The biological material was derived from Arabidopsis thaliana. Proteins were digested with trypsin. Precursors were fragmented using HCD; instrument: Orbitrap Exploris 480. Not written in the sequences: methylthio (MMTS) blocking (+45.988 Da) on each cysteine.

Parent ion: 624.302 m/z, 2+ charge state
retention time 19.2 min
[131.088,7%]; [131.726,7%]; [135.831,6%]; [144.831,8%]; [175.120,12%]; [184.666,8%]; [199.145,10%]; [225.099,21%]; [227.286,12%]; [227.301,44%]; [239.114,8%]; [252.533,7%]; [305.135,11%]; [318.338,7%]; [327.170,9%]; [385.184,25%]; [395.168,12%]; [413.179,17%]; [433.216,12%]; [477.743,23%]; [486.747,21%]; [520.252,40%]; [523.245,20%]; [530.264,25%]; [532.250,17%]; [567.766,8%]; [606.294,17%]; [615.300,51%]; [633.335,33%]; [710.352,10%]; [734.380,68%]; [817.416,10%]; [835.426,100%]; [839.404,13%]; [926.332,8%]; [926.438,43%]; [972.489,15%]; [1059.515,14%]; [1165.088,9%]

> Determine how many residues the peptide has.
Residue count: 13.

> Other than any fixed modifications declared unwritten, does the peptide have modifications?
No, none.

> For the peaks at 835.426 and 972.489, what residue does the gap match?
A difference of 137.063 is observed; it matches histidine (H), residue mass 137.059.

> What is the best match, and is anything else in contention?
STSHTTISGGGSR, probability 99%

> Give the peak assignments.
835.43,y9
734.38,y8
615.30,parent-H2O²⁺
520.25,y6
633.34,y7
385.18,a4
530.26,y11²⁺
477.74,y10-H2O²⁺
225.10,internal-SH
486.75,y10²⁺
413.18,b4
972.49,y10
1059.52,y11
395.17,b4-H2O
175.12,y1
433.22,y5
710.35,b7-H2O
817.42,y9-H2O
239.11,internal-HT

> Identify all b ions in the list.
b4.

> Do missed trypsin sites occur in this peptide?
No.